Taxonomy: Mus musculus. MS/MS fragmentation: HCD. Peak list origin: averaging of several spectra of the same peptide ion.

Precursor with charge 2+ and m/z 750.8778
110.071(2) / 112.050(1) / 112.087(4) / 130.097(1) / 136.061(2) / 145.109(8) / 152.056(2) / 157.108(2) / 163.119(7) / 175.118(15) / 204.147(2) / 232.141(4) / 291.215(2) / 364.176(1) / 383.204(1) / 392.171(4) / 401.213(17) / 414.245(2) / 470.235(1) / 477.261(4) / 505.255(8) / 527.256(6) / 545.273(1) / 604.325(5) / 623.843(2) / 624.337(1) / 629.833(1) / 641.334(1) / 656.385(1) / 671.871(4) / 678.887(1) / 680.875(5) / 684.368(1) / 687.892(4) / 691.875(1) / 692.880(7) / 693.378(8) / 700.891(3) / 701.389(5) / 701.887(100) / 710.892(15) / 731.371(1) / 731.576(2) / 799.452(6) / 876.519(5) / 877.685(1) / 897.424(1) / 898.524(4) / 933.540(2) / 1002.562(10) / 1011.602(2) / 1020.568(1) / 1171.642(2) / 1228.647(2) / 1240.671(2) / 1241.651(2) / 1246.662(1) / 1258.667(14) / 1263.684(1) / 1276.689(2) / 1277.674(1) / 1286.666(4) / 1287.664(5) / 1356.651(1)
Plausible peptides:
* (+144.10)-SC(+57.02)LVK(+144.10)GS(+79.97)PER, almost certain
Modified residues: an iTRAQ 4-plex tag on the N-terminus, carbamidomethylation on C2, an iTRAQ 4-plex tag on K5 and phosphorylation on S7
Calculated monoisotopic mass: 1499.7411 Da
Backbone bonds with an ion: 8 of 9
Protein match: Phostensin (Ppp1r18, Q8BQ30)
Organism: Mus musculus
Residues whose order the peaks leave open: P8-E9
Ion assignments: 112.09 -> imm(R-NH3), 145.11 -> cleaved tag, 157.11 -> y1-H2O, 175.12 -> y1, 204.15 -> a1, 232.14 -> b1, 364.18 -> a2, 383.20 -> y3-H2O, 392.17 -> b2, 401.21 -> y3, 470.24 -> y4-H3PO4, 477.26 -> a3, 505.26 -> b3, 527.26 -> y5-H3PO4, 604.33 -> b4, 701.89 -> precursor-H3PO4++, 799.45 -> y6-H3PO4, 876.52 -> b5, 897.42 -> y6, 898.52 -> y7-H3PO4, 933.54 -> b6, 1002.56 -> b7-H3PO4, 1011.60 -> y8-H3PO4, 1171.64 -> y9-H3PO4, 1228.65 -> b9-H3PO4